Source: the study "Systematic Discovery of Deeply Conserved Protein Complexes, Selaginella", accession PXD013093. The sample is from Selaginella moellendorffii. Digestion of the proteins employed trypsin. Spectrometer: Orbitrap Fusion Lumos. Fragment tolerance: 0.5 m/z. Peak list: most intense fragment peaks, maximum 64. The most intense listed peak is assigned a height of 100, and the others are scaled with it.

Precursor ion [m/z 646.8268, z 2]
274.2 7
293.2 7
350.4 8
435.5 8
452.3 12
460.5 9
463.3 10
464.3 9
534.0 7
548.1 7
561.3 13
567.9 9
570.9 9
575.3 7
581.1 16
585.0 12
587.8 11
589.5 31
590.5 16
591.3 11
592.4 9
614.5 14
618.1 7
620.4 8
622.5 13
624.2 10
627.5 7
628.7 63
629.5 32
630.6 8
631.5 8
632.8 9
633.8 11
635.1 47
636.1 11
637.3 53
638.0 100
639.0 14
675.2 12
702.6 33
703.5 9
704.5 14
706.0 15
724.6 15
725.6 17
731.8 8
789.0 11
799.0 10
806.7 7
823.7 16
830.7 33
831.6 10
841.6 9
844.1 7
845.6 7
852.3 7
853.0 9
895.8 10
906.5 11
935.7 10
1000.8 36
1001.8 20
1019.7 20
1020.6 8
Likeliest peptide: YEGLQIEADVR - 0.99
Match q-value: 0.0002 | Observed mass: 1291.639 Da
Identified fragments: 293.2 is b2 | 350.4 is b3 | 435.5 is a4 | 460.5 is y4 | 463.3 is b4 | 589.5 is y5 | 590.5 is y5 isotope | 638.0 is prec-H2O^2+ | 702.6 is y6 | 703.5 is y6 isotope | 704.5 is b6 | 830.7 is y7 | 831.6 is y7 isotope | 1000.8 is y9 | 1001.8 is y9 isotope | 1019.7 is b9 | 1020.6 is b9 isotope